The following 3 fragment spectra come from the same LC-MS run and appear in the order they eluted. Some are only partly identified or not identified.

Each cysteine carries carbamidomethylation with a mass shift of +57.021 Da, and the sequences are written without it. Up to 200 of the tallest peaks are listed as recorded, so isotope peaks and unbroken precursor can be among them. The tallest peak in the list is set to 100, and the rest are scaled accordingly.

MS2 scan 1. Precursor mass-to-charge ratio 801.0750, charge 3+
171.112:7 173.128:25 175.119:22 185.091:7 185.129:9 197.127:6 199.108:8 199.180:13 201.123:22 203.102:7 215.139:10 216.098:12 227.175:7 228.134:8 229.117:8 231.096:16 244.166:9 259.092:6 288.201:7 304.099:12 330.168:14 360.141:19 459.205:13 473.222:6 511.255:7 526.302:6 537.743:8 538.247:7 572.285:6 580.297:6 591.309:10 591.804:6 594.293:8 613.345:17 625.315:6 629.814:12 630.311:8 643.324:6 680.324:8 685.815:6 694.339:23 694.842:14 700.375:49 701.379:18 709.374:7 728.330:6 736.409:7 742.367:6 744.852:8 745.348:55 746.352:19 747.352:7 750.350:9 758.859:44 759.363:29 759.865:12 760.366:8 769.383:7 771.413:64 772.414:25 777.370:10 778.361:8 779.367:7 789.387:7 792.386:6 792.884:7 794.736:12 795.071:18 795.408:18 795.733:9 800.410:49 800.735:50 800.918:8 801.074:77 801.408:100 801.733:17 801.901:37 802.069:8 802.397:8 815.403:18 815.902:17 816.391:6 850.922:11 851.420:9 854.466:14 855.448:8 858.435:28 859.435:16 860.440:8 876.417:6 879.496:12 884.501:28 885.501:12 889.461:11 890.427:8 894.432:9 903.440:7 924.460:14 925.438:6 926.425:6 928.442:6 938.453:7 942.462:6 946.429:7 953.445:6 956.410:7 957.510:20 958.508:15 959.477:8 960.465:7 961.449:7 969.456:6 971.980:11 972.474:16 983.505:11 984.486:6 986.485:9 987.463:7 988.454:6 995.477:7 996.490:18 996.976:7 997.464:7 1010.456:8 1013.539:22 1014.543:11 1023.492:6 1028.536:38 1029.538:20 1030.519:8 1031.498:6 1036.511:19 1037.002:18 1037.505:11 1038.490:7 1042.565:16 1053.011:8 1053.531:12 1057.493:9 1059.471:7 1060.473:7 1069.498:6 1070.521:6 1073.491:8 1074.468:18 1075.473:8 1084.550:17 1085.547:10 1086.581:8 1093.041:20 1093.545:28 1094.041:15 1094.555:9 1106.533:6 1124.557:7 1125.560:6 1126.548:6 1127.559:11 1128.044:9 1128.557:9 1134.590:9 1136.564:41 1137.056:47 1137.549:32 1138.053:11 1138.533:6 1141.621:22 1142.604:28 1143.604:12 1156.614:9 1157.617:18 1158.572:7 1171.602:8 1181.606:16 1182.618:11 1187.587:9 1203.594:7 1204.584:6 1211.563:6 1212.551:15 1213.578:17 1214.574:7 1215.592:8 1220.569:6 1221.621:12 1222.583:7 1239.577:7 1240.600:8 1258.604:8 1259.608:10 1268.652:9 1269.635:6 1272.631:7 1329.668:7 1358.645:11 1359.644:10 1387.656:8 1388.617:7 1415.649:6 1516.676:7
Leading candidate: KSLESERDELAEELASSTHLR via the M+1 peak (0.99)
Theoretical neutral mass: 2399.1928 Da
Neutral mass: 2400.203 Da (M+1 peak)
Stretches of unproven order: S5-L10, T18-H19
Fragment annotation: 801.408 -> prec+++ 2nd isotope, 801.074 -> prec+++ isotope, 771.413 -> y7, 800.735 -> prec+++, 700.375 -> y6, 1137.056 -> y20++ isotope, 758.859 -> b13++, 1136.564 -> y20++, 1137.549 -> y20++ 2nd isotope, 759.363 -> b13++ isotope, 884.501 -> y8, 1093.545 -> y19++ isotope, 772.414 -> y7 isotope, 694.339 -> b12++, 175.119 -> y1, 1013.539 -> y9, 1093.041 -> y19++, 1036.511 -> y18++, 795.408 -> prec-H2O+++ 2nd isotope, 815.403 -> b14++, 795.071 -> prec-H2O+++ isotope, 701.379 -> y6 isotope, 613.345 -> y5, 815.902 -> b14++ isotope, 1084.550 -> y19-NH3++, 972.474 -> y17++ isotope, 1094.041 -> y19++ 2nd isotope, 694.842 -> b12++ isotope, 330.168 -> internal-SLE, 759.865 -> b13++ 2nd isotope, 629.814 -> b11++, 885.501 -> y8 isotope, 794.736 -> prec-H2O+++, 1138.053 -> y20++ 3rd isotope, 971.980 -> y17++, 850.922 -> b15++, 1014.543 -> y9 isotope, 1127.559 -> y20-H2O++, 1259.608 -> b11 isotope, 777.370 -> y14-NH3++, 1128.044 -> y20-NH3++, 894.432 -> b16++, 1187.587 -> b10, 750.350 -> b13-NH3++, 1057.493 -> b9-NH3, 851.420 -> b15++ isotope, 199.108 -> b2-NH3, 760.366 -> b13++ 3rd isotope, 594.293 -> b10++, 1258.604 -> b11, 1387.656 -> b12, 630.311 -> b11++ isotope, 1240.600 -> b11-H2O, 1124.557 -> y10-H2O, 288.201 -> y2, 526.302 -> y4, 685.815 -> b12-NH3++, 928.442 -> b8-NH3, 1125.560 -> y10-H2O isotope

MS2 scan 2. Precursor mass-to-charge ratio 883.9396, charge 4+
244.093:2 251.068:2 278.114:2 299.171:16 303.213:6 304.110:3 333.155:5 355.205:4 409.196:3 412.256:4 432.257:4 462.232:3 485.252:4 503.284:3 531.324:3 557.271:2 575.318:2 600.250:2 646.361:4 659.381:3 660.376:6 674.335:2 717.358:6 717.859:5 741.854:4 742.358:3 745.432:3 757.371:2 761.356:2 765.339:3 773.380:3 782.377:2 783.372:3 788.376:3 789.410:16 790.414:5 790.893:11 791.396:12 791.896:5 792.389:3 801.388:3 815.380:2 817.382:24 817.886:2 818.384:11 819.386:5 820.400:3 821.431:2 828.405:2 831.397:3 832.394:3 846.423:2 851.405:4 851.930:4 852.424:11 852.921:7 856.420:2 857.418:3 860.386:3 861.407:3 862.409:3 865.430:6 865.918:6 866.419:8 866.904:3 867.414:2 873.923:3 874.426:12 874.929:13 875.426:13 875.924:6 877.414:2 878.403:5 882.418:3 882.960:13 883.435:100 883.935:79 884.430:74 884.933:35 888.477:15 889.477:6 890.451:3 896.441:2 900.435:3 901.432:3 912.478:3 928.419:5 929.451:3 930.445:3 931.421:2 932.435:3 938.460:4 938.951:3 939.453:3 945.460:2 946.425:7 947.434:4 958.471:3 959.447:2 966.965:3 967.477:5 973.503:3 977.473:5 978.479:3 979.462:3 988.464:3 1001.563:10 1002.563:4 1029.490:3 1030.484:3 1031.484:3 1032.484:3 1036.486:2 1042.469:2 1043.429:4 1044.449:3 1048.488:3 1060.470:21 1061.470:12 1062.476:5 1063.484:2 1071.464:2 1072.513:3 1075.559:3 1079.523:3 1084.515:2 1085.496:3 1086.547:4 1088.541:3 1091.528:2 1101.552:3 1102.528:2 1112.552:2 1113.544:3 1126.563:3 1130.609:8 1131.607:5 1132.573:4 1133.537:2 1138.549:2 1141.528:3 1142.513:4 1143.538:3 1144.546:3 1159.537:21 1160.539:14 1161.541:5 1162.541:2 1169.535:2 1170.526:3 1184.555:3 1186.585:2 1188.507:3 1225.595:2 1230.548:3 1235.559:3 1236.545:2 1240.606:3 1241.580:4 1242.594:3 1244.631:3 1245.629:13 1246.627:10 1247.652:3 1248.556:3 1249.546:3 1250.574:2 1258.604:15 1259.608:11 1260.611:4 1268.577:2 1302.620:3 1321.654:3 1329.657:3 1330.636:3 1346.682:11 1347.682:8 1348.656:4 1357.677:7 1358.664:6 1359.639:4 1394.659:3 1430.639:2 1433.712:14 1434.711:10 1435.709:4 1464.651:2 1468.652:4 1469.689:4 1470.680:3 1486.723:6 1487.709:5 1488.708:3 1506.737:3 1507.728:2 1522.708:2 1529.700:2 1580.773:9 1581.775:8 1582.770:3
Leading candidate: IGQLYAVAEASKNETGGGEGIEVVVNEPYSDHAK via the M+1 peak (0.75); or IGQLYAVAEASKN[Deamidated]ETGGGEGIEVVVNEPYSDHAK (0.15)
Neutral mass: 3531.729 Da (M+1 peak)
Fragment annotation (best match): 817.382 -> y7, 1060.470 -> y9, 1159.537 -> y10, 299.171 -> b3, 1258.604 -> y11, 1160.539 -> y10 isotope, 875.426 -> b18++ 3rd isotope, 874.929 -> b18++ 2nd isotope, 791.396 -> y14-H2O++, 1061.470 -> y9 isotope, 874.426 -> b18++ isotope, 1259.608 -> y11 isotope, 818.384 -> y7 isotope, 1580.773 -> b31-NH3++, 1357.677 -> y12, 946.425 -> y8, 1486.723 -> y13, 865.430 -> b18-NH3++, 791.896 -> y14-H2O++ isotope, 1161.541 -> y10 2nd isotope, 819.386 -> y7 2nd isotope, 1062.476 -> y9 2nd isotope, 928.419 -> y8-H2O, 1043.429 -> y9-NH3, 1260.611 -> y11 2nd isotope, 1142.513 -> y10-NH3, 1469.689 -> y13-NH3, 412.256 -> b4, 947.434 -> y8 isotope, 1086.547 -> b11-NH3, 355.205 -> y3, 938.460 -> b19++, 1241.580 -> y11-NH3, 646.361 -> b6, 966.965 -> b20++, 1079.523 -> b22-NH3++, 820.400 -> y15-NH3++, 745.432 -> b7, 462.232 -> internal-GQLY, 1085.496 -> y21-NH3++, 929.451 -> b19-H2O++, 873.923 -> b18++, 1141.528 -> y10-H2O, 1242.594 -> y11-NH3 isotope, 1470.680 -> y13-NH3 isotope, 409.196 -> y7++, 1240.606 -> y11-H2O, 1029.490 -> y20++, 1042.469 -> y9-H2O, 1063.484 -> y9 3rd isotope, 575.318 -> b5, 557.271 -> y5, 244.093 -> internal-GGE, 1162.541 -> y10 3rd isotope

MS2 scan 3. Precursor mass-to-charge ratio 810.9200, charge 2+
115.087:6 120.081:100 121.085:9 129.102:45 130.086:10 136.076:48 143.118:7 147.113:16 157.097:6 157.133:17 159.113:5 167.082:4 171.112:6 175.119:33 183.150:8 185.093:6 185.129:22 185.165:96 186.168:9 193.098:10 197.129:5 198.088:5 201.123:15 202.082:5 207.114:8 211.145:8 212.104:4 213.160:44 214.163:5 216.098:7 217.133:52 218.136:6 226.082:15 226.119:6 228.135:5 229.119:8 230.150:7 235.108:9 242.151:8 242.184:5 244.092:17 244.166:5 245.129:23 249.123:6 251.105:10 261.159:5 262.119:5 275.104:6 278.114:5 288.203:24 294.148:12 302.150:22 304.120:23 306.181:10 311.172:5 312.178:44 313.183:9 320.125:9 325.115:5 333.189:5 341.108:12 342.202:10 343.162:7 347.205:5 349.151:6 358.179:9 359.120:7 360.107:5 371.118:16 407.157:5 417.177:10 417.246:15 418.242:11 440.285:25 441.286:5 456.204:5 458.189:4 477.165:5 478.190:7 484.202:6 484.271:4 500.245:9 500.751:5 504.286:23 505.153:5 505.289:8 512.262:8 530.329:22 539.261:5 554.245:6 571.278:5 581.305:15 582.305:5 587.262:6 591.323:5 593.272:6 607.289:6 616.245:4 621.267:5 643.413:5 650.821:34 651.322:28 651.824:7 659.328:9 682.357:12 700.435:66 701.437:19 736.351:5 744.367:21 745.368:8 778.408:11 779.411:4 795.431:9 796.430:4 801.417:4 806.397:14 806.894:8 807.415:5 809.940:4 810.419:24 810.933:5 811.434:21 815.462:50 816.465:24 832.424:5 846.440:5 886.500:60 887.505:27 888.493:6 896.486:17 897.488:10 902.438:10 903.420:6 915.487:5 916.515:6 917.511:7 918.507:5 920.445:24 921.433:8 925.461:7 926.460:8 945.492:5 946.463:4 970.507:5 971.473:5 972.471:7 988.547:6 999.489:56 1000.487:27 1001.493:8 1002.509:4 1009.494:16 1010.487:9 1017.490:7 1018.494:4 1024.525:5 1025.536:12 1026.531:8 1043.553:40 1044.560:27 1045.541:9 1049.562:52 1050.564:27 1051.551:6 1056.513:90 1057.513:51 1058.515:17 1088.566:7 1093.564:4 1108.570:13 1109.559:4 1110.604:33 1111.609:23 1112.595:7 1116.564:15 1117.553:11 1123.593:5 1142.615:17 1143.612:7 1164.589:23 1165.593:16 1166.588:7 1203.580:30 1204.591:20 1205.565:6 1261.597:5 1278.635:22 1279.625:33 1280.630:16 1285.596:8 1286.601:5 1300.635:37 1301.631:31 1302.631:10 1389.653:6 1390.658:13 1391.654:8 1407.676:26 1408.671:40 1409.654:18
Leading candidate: FGGLHFFNPVPLM[Oxidation]K via the M+1 peak (0.85)
Theoretical neutral mass: 1618.8330 Da
Neutral mass: 1619.825 Da (M+1 peak)
Stretches of unproven order: F1-G3, L4-H5, P11-L12
Fragment annotation: 120.081 -> imm. F, 999.489 -> b9-H2O, 129.102 -> y1-H2O, 1000.487 -> b9-H2O isotope, 440.285 -> y4-CH4SO, 920.445 -> b8, 810.419 -> prec++, 504.286 -> y4, 147.113 -> y1, 1116.564 -> b10, 806.397 -> b7, 294.148 -> y2, 778.408 -> a7, 130.086 -> y1-NH3, 902.438 -> b8-H2O, 121.085 -> imm. F isotope, 500.245 -> b9-H2O++, 659.328 -> b6, 1001.493 -> b9-H2O 2nd isotope, 505.289 -> y4 isotope, 512.262 -> b5, 1017.490 -> b9, 230.150 -> y2-CH4SO, 1088.566 -> a10, 903.420 -> b8-NH3, 441.286 -> y4-CH4SO isotope, 262.119 -> b3, 500.751 -> b9-H2O++ isotope, 779.411 -> a7 isotope, 1018.494 -> b9 isotope, 801.417 -> prec-H2O++

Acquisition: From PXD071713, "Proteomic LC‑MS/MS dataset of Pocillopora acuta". The origin of the sample is Pocillopora acuta. Conditions of this sample: material: whole larvae (pool of 10); time: stage 4 settler. The protease here was trypsin. Spectra from Q Exactive HF, fragmentation method HCD.